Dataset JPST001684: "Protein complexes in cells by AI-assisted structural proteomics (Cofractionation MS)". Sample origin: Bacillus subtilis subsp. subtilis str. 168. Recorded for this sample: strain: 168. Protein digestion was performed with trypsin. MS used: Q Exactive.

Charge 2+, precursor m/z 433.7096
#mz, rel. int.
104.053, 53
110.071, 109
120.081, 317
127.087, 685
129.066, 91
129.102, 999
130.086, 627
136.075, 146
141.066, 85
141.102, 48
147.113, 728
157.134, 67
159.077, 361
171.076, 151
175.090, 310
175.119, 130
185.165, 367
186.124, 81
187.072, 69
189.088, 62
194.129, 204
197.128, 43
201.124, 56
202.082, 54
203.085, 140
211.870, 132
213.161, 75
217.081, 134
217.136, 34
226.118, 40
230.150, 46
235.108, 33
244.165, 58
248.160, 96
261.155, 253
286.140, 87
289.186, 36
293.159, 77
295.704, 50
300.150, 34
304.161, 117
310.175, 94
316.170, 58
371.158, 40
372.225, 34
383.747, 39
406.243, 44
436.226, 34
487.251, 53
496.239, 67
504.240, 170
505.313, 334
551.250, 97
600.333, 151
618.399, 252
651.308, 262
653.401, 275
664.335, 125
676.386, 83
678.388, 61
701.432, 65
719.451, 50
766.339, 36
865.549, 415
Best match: AMIDM[Oxidation]AAK, 99%
Chemical formula: C35H63N9O12S2; Monoisotopic mass: 865.4038 Da; Precursor error: +1.0 ppm; Bond coverage: 5 of 7; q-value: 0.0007; Measured neutral mass: 865.405 Da; Order not fixed by the main ion series: A1-M2
Fragment matches: imm(M) 104.053 | y1-H2O 129.102 | y1-NH3 130.086 | y1 147.113 | a2 175.090 | y2-NH3 201.124 | b2 203.085 | y3 289.186 | b3 316.170 | y4-CH4SO 372.225 | y4 436.226 | y5-CH4SO 487.251 | y5 551.250 | y6-CH4SO 600.333 | y6 664.335